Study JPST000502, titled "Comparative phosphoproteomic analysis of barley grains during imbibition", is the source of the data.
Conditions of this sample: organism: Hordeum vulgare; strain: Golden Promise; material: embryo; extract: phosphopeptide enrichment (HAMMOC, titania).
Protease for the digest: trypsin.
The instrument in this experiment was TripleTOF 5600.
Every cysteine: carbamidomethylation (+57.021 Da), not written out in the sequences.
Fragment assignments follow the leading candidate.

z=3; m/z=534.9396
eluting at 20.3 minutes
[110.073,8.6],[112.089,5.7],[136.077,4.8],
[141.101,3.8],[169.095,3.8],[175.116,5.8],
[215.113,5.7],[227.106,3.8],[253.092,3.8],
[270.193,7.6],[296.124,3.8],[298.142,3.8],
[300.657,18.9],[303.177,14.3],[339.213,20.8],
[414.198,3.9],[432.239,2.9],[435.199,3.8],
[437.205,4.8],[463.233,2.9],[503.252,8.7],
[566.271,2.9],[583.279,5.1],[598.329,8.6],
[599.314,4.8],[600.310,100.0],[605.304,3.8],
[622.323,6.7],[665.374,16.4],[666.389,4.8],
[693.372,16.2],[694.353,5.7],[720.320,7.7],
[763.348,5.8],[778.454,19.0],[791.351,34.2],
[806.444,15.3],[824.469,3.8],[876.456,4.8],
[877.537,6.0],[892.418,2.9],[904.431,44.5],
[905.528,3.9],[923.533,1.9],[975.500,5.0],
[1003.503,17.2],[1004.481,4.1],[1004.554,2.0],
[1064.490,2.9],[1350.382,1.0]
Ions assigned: y1 = 175.116, y3 = 303.177, y5 = 503.252, y6 = 600.310, y6 2+ = 300.657, b2 = 270.193, b6 = 720.320, b7 = 791.351, b8 = 904.431, b9 = 1003.503, y2-NH3 = 215.113, y6-NH3 = 583.279, b3-H3PO4 = 339.213, b6-H3PO4 = 622.323, b7-H3PO4 = 693.372, b8-H3PO4 = 806.444, b9-H3PO4 = 905.528, a7 = 763.348, a9 = 975.500, int. PAE = 298.142
Sequences that fit:
#1 RLS[+79.9663]PEGALVPAEAGR	99%
PTMs: phosphorylation on S3; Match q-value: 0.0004; Stretches of unproven order: R1-L2, S3-G6, A11-E12, A13-G14